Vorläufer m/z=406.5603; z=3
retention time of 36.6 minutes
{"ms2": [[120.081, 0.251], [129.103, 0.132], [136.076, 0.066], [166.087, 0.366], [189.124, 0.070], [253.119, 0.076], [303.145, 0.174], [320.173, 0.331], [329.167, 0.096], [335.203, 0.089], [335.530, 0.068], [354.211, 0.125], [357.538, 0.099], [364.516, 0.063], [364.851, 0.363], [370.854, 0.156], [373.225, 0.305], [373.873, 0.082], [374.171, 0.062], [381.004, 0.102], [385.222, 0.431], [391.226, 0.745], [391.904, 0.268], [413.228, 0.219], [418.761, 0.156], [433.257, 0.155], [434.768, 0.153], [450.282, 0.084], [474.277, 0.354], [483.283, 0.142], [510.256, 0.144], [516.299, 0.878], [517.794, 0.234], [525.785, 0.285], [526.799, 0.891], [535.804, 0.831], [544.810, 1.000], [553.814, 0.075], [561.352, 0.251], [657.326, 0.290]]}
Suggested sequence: YRIKFKESF
Estimated probability: 99%
Mods: none
Formula: C59H88N14O14
Precursor error: -1.1 ppm
Bonds covered: 7 of 8
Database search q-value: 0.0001
Protein's organism: Homo sapiens
Precursor neutral mass: 1216.659 Da
Residues whose order the peaks leave open: Y1-R2
Assignments: [(120.081, "immonium F"), (136.076, "immonium Y"), (166.087, "y1"), (253.119, "y2"), (303.145, "b2-NH3"), (320.173, "b2"), (329.167, "y5++"), (418.761, "b6++"), (433.257, "b3"), (474.277, "b7-H2O++"), (483.283, "b7++"), (510.256, "y4"), (517.794, "b8-H2O++"), (526.799, "b8++"), (561.352, "b4"), (657.326, "y5")]

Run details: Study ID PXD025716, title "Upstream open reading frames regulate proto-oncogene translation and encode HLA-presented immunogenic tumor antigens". organism=Homo sapiens. Recorded for this sample: material: CD34-enriched hematopoietic progenitor cells from mobilized blood; clinical group: benign (no hematological malignancy); extract: HLA class I peptides (W6/32 immunoaffinity); method: nano-LC-MS/MS, Orbitrap Fusion Lumos, CID, positive. These are peptides measured without any protease digest. Fragmentation | CID.